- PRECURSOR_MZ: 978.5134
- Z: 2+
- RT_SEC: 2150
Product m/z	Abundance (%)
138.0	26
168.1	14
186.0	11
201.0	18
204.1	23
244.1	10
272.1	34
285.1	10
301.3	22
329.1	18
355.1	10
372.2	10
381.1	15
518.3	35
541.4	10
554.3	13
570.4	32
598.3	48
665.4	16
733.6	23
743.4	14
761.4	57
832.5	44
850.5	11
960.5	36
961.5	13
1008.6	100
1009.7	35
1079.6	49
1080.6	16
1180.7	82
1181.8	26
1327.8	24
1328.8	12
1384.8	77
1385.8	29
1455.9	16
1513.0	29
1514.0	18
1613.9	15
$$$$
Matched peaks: {"201.0": "b(2)", "244.1": "a(3)", "272.1": "b(3) or y(2)", "329.1": "y(3)", "541.4": "y(5)", "554.3": "b(7)-H2O", "1008.6": "y(9)", "1009.7": "y(9) isotope", "1079.6": "y(10)", "1080.6": "y(10) isotope", "1180.7": "y(11)", "1181.8": "y(11) isotope", "1327.8": "y(12)", "1328.8": "y(12) isotope", "1384.8": "y(13)", "1385.8": "y(13) isotope", "1455.9": "y(14)", "1513.0": "y(15)", "1514.0": "y(15) isotope", "1613.9": "y(16)"}
Suggested sequence: AEAATGAGFTAPQIELVGPR (possible, 50%) / AEAATGAGFTAPQLELVGPR (possible, 50%)

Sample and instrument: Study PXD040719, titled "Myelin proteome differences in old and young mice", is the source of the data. Sample origin: Mus musculus. Conditions of this sample: strain: C57BL/6J; material: sciatic nerve myelin fraction (pooled nerves); extract: myelin isolated by sucrose gradient ultracentrifugation. The protease here was trypsin. Spectra were acquired by HCD fragmentation; the instrument was Orbitrap Fusion Lumos. Low-resolution MS/MS; allow 0.5 m/z on fragment masses.